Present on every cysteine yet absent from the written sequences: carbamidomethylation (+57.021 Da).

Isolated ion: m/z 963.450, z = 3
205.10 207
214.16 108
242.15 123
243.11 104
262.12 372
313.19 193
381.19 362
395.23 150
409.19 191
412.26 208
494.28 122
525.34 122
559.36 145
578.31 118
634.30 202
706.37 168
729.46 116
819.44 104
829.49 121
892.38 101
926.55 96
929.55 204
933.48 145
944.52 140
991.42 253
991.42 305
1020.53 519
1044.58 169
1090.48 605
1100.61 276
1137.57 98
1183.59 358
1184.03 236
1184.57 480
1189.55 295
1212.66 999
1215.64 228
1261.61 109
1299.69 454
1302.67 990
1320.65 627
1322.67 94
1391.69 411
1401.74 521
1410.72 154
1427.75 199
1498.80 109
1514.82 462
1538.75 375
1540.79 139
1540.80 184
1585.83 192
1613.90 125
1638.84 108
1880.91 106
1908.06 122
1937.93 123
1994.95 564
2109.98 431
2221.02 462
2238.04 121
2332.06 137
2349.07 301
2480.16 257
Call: GFGFIEQDGGGADVFAHYSNIQAQGFR [0.99]
Cleavages seen: 16 of 26; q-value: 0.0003; Organism: Streptomyces rimosus; Neutral mass: 2887.328 Da; Stretches of unproven order: G1-F2, I5-E6, G11-V14, N20-I21, A23-R27
Explained peaks: 578.31 -> y(5), 706.37 -> y(6), 933.48 -> y(8), 1020.53 -> y(9), 1183.59 -> y(10), 1320.65 -> y(11), 1391.69 -> y(12), 1538.75 -> y(13), 1880.91 -> y(17), 1937.93 -> y(18), 1994.95 -> y(19), 2109.98 -> y(20), 2238.04 -> y(21), 2480.16 -> y(23), 205.10 -> b(2), 262.12 -> b(3), 409.19 -> b(4), 2221.02 -> y(21)-17, 2349.07 -> y(22)-18, 991.42 -> b(10)-17, 381.19 -> a(4), 243.11 -> int GGGA, 313.19 -> int IQA

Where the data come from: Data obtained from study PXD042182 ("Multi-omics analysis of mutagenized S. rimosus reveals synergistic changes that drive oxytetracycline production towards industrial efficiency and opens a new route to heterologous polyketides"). The origin of the sample is Streptomyces rimosus subsp. rimosus. The sample: material: cells. The sample was digested using trypsin. Instrument: Q Exactive HF. Fragment m/z values are singly charged equivalents where a charge could be assigned, and as recorded otherwise.